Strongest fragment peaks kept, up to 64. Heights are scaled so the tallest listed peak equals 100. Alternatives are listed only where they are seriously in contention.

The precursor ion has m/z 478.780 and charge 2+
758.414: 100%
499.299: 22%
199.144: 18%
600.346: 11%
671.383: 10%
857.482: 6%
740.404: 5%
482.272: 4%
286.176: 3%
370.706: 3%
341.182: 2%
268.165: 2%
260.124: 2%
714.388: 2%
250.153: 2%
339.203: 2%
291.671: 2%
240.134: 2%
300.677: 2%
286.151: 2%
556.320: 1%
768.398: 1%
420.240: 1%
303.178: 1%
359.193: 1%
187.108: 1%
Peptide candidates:
#1 VVSATPVQR (0.99)
Modified residues: none; Elemental formula: C41H73N13O13; Matched intensity: 96%; Bond coverage: 6 of 8; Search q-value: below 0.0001; Protein: Translocation protein SEC62 (CTHT_0038490, G0S8L3); Residues: 400-408; Species: Chaetomium thermophilum; Observed mass: 955.545 Da
Peaks accounted for:
758.41 y7
499.30 y4
199.14 b2
600.35 y5
671.38 y6
857.48 y8
740.40 y7-H2O
482.27 y4-NH3
286.18 b3
370.71 y7-H2O 2+
268.17 b3-H2O
260.12 internal SAT
250.15 y4 2+
339.20 b4-H2O
291.67 y5-H2O 2+
300.68 y5 2+
286.15 y2-NH3
420.24 y8-H2O 2+
303.18 y2
359.19 internal VSAT
187.11 internal VS

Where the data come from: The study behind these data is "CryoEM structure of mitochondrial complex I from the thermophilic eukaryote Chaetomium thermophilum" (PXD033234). The analysed material came from Thermochaetoides thermophila. Experimental condition: material: purified mitochondrial complex I. The protease used was trypsin. Acquisition details: instrument Orbitrap Fusion Lumos, fragmentation HCD.